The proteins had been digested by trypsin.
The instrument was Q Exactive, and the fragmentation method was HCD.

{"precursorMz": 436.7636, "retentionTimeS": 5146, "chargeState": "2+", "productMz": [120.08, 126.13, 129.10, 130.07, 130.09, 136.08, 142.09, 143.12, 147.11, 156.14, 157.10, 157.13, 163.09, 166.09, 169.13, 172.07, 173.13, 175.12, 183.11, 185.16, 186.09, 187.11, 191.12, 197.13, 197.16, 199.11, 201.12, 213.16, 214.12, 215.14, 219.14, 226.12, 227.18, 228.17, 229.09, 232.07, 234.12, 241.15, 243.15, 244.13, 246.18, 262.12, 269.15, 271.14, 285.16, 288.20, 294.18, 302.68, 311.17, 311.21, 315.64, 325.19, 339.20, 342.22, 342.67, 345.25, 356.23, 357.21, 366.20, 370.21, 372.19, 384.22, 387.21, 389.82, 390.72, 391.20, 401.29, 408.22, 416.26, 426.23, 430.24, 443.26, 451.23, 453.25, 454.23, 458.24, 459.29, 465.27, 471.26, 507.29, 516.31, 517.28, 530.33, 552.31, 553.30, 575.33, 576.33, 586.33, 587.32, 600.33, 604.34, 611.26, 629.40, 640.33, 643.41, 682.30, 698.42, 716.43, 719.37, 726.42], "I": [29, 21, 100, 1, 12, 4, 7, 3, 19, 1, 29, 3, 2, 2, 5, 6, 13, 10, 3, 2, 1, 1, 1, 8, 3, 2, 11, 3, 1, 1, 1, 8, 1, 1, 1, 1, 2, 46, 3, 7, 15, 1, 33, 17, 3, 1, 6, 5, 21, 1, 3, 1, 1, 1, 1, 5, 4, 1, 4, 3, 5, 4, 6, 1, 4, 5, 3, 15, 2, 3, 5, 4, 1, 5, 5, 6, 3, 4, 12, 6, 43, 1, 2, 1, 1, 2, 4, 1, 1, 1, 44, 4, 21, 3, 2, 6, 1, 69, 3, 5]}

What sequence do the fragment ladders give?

Precursor m/z 436.7636, charge 2+, neutral mass 871.513 Da.

y series, C-terminal end first, starting from the mass of water plus a proton (19.018):
y1 147.11: +128.09 = K
y2 246.18: +99.07 = V
y3 345.25: +99.07 = V
y4 459.29: +114.04 = N
y5 516.31: +57.02 = G
y6 629.40: +113.09 = L/I
y7 716.43: +87.03 = S
Remainder from the last y ion to MH+: 156.09 = tentatively R, or G + V, order unknown

b series, N-terminal residue first, counted from a proton (1.007):
b? 157.10: +156.09 = tentatively R, or G + V, order unknown
b? 244.13: +87.03 = S
b? 357.21: +113.08 = L/I
b? 726.42: +369.21 = a stretch that the mass alone does not identify
Step from the final b ion to the whole peptide (MH+ - H2O): 128.09 = K

Result: [gap 156.09]SLGNVVK, incomplete where a mass is shown. I and L are not distinguished.

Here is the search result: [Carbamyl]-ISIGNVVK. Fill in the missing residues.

[Carbamyl]-I weighs 156.090, for the gap of 156.09.
The peptide's calculated mass is 871.513 Da.

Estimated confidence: probable, 90%
Peak identities:
* 129.10 = a1
* 716.43 = y7
* 516.31 = y5
* 157.10 = b1
* 629.40 = y6
* 147.11 = y1
* 271.14 = int(GNV)
* 246.18 = y2
* 173.13 = int(SI-CO)
* 130.09 = y1-NH3
* 201.12 = int(SI)
* 226.12 = b2-H2O
* 244.13 = b2
* 172.07 = int(GN)
* 372.19 = int(SIGN)
* 726.42 = b7
* 345.25 = y3
* 384.22 = int(IGNV)
* 183.11 = int(SI-H2O)
* 285.16 = int(IGN)
* 459.29 = y4
* 370.21 = int(GNVV)
* 214.12 = int(NV)
* 339.20 = b3-H2O
* 698.42 = y7-H2O
* 228.17 = y2-H2O
* 357.21 = b3